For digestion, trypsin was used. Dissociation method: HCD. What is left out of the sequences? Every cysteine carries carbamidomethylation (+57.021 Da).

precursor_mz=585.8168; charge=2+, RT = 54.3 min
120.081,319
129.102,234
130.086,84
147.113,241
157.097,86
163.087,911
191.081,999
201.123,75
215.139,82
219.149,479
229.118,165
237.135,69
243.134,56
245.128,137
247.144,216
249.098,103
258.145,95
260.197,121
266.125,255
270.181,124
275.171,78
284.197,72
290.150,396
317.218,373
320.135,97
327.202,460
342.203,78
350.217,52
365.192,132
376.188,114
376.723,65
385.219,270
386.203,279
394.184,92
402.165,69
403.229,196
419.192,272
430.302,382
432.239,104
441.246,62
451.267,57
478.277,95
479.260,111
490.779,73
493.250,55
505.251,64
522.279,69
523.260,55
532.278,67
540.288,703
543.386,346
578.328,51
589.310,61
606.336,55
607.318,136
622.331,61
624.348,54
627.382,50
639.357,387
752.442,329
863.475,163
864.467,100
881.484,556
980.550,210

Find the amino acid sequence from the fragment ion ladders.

The precursor sits at m/z 585.8168 with charge 2+, so the neutral mass is 1169.619 Da.

Here is the y series, read from the C-terminus and starting from water plus a proton (19.018):
y1 147.113: +128.095 = K
y2 275.171: +128.058 = Q
y3 403.229: +128.058 = Q
y4 540.288: +137.059 = H
y5 639.357: +99.069 = V
y6 752.442: +113.085 = L/I
y7 881.484: +129.042 = E
y8 980.550: +99.066 = V
Step from the last y ion to MH+: 190.08 = F with the terminal +43.01

b series read N-terminus first; origin at a proton (1.007):
b1 191.081: +190.074 = F with the terminal +43.01
b2 290.150: +99.069 = V
b3 419.192: +129.042 = E
b4 532.278: +113.086 = L/I

The matched peptide reads [Carbamyl]-FVELVHQQK and has a calculated mass of 1169.619 Da. Caveat: nothing in these steps tells L from I.

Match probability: 0.99
Ions assigned: 120.081 imm F, 129.102 y1-H2O, 130.086 y1-NH3, 147.113 y1, 163.087 a1, 191.081 b1, 201.123 internal-VE-CO, 215.139 internal-EL-CO, 229.118 internal-VE, 237.135 internal-VH, 243.134 internal-EL, 258.145 y2-NH3, 266.125 internal-HQ, 275.171 y2, 290.150 b2, 342.203 internal-VEL, 350.217 internal-LVH, 365.192 internal-VHQ, 376.723 y6++, 385.219 y3-H2O, 386.203 y3-NH3, 394.184 internal-HQQ, 403.229 y3, 419.192 b3, 432.239 y7-H2O++, 441.246 y7++, 478.277 internal-LVHQ, 479.260 internal-ELVH, 490.779 y8++, 493.250 internal-VHQQ, 522.279 y4-H2O, 523.260 y4-NH3, 532.278 b4, 540.288 y4, 622.331 y5-NH3, 639.357 y5, 752.442 y6, 863.475 y7-H2O, 881.484 y7, 980.550 y8